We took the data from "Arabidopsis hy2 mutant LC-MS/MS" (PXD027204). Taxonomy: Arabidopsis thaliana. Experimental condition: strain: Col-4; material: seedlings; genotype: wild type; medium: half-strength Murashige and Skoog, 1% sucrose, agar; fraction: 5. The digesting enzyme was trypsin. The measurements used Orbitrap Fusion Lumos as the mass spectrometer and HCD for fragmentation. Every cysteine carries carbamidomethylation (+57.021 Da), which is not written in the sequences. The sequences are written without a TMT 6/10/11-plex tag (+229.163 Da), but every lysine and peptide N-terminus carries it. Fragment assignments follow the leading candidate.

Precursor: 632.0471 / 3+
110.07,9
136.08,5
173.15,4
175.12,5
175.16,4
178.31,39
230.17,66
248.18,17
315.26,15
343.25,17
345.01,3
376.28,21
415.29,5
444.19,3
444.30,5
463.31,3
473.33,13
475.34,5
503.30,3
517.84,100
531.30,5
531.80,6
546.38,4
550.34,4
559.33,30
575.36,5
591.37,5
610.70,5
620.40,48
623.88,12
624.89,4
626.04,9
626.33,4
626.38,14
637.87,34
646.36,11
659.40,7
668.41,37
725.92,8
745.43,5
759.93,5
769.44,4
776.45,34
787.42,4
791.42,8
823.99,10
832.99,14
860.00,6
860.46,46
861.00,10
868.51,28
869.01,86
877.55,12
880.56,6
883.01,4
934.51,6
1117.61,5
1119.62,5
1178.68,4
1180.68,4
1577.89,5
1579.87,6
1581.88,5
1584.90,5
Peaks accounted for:
y1 +K	376.28
y3 +PF	620.40
y5^2+ +GK	517.84
y6^2+ +D	575.36
y7^2+ +V	624.89
y8^2+ +S	668.41
y9^2+ +D	725.92
y10^2+ +T	776.45
b1 +I	343.25
b2 +T	444.30
b3 +D	559.33
b4 +S	646.36
b5 +V	745.43
b6 +D	860.46
b8^2+ +GK	637.87
b10^2+ +PF	759.93
y8-H2O^2+	659.40
a1	315.26
p-H2O^3+	626.04
internal GK	415.29
intact tag	230.17
p-H2O^3+ 13C	626.38
What it could be:
#1 ITDSVDGKPFK (secure)
Elemental formula: C78[13C]12H147N16[15N]3O24
Share of listed intensity explained: 57%
Cleavages seen: 8 of 10
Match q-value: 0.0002
Order not shown by the fragments: G7-K8, P9-F10